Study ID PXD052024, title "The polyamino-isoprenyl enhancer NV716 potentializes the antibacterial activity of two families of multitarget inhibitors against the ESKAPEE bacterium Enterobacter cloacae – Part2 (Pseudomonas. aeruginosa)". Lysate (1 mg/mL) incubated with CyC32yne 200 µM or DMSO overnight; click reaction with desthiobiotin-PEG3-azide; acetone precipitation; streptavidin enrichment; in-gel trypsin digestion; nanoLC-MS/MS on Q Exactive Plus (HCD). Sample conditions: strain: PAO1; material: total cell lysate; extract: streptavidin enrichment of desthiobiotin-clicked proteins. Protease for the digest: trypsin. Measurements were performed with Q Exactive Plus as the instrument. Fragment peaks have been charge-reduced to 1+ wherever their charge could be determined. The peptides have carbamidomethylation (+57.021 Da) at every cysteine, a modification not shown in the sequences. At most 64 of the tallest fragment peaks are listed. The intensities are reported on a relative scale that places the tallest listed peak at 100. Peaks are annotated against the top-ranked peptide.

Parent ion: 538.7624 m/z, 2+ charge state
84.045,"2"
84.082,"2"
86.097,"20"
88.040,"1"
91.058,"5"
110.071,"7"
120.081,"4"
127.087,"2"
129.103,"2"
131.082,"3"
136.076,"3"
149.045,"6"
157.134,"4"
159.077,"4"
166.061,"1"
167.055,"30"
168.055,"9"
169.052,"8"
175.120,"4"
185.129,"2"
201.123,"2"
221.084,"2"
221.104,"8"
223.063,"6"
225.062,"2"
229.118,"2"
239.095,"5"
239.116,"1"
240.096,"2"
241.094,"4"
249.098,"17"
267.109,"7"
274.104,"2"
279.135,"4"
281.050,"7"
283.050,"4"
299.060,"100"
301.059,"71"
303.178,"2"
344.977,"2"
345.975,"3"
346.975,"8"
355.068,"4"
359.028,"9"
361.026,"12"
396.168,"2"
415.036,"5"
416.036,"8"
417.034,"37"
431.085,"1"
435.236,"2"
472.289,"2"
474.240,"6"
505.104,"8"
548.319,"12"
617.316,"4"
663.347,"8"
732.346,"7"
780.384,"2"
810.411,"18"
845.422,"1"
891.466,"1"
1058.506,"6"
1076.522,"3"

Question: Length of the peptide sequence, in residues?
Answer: Peptide length = 8 residues.

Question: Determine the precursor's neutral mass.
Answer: First m/z − 1.00728, then × 2: 1075.510 Da.

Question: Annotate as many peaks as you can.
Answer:
84.045	E-18 immonium
86.097	L/I immonium
88.040	D immonium
110.071	H immonium
120.081	F immonium
136.076	Y immonium
239.116	a2
249.098	b2-18
267.109	b2
279.135	y2
396.168	b3-18
435.236	y3
474.240	y7^2
548.319	y4
663.347	y5
780.384	b6-18
810.411	y6
1076.522	prec

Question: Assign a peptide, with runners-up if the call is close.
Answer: EHFDLRPY (99%)

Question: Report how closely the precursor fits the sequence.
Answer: The m/z should be 538.7616 in theory, so the error is +1.4 ppm.

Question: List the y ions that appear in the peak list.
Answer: y2, y3, y4, y5, y6 and y7.

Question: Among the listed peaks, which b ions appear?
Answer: b2.